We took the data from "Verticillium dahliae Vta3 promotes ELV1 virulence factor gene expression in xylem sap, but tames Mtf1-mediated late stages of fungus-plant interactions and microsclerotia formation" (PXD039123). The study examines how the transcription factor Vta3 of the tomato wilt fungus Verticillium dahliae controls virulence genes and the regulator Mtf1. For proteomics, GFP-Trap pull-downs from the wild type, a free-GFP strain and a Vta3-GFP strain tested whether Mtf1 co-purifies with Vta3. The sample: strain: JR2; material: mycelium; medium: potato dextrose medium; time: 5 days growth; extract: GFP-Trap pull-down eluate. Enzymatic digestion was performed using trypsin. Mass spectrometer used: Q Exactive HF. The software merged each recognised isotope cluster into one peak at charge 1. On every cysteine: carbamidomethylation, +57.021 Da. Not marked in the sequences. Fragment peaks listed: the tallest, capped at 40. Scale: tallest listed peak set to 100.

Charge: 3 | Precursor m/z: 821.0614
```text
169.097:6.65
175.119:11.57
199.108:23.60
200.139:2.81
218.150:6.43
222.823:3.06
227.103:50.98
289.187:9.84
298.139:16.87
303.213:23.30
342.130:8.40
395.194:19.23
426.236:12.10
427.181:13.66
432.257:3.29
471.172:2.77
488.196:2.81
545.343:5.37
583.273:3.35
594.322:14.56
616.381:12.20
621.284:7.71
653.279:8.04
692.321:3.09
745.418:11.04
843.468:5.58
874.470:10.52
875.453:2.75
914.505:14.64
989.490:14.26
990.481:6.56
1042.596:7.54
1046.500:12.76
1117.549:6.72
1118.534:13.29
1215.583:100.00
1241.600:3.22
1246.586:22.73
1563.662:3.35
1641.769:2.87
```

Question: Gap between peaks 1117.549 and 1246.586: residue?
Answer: The observed gap, 129.037, agrees with the residue mass of glutamate (E), 129.043.

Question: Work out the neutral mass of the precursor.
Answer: 2460.162 Da, the result of (m/z minus 1.00728) times 3.

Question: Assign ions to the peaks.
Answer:
m/z 175.12: y(1)
m/z 303.21: y(2)
m/z 432.26: y(3)
m/z 545.34: y(4)
m/z 616.38: y(5)
m/z 745.42: y(6)
m/z 874.47: y(7)
m/z 989.49: y(8)
m/z 1118.53: y(9)
m/z 1215.58: y(10)
m/z 1641.77: y(14)
m/z 200.14: b(2)
m/z 426.24: b(4)
m/z 594.32: b(6)
m/z 1046.50: b(10)
m/z 1117.55: b(11)
m/z 1246.59: b(12)
m/z 169.10: internal-AP
m/z 199.11: internal-PE-CO
m/z 227.10: internal-PE
m/z 298.14: internal-APE
m/z 342.13: internal-PED
m/z 395.19: internal-APEP
m/z 427.18: internal-EPEA
m/z 471.17: internal-EPED
m/z 621.28: internal-PEPAPE
m/z 653.28: internal-PEPEAE

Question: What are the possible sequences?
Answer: KAPEPAPEPEAEPEDEEALEKR (confidence 0.99)

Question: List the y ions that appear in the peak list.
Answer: y1, y2, y3, y4, y5, y6, y7, y8, y9, y10 and y14.

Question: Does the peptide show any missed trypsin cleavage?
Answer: 2, C-terminal to K1 and K21.

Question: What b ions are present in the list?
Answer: b2, b4, b6, b10, b11 and b12.

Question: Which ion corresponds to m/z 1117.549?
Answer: m/z 1117.549 = b(11); the first 11 residues (KAPEPAPEPEA), charge 1+.